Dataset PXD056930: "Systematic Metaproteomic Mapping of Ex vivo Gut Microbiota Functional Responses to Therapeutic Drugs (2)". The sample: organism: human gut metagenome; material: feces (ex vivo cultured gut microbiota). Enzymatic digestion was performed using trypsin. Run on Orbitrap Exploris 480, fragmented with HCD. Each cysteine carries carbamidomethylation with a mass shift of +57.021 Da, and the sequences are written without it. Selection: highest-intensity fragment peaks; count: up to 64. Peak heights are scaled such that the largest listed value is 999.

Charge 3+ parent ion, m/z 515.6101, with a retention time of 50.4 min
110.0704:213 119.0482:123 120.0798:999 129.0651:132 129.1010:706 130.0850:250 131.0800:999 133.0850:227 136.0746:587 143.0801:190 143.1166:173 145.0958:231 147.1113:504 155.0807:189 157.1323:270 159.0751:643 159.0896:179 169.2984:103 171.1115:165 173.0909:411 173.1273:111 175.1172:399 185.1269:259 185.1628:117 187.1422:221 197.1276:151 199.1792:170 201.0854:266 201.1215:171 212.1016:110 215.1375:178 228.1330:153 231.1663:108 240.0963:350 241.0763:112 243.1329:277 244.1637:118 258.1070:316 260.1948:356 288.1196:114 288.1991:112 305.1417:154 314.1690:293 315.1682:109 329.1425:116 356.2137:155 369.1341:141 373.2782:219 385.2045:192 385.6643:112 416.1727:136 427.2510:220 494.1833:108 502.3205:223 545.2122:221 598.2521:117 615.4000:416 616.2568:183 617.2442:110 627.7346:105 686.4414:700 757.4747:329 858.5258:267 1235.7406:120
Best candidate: SAEQEAATAALEILK 0.99
PTMs: none
Theoretical neutral mass: 1543.8094 Da
Mass error: -0.6 ppm
Bond coverage: 13 of 14
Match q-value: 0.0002
Neutral mass: 1543.808 Da
Residues whose order the peaks leave open: S1-A2
Fragment annotation:
* 129.1010 = y1-H2O
* 130.0850 = y1-NH3
* 131.0800 = a2
* 147.1113 = y1
* 159.0751 = b2
* 187.1422 = y3^2+
* 260.1948 = y2
* 288.1196 = b3
* 314.1690 = int. ALE
* 329.1425 = int. AEQ
* 356.2137 = int. LEI
* 373.2782 = y3
* 385.2045 = int. AALE
* 416.1727 = b4
* 427.2510 = int. ALEI
* 502.3205 = y4
* 545.2122 = b5
* 598.2521 = b6-H2O
* 615.4000 = y5
* 616.2568 = b6
* 686.4414 = y6
* 757.4747 = y7
* 858.5258 = y8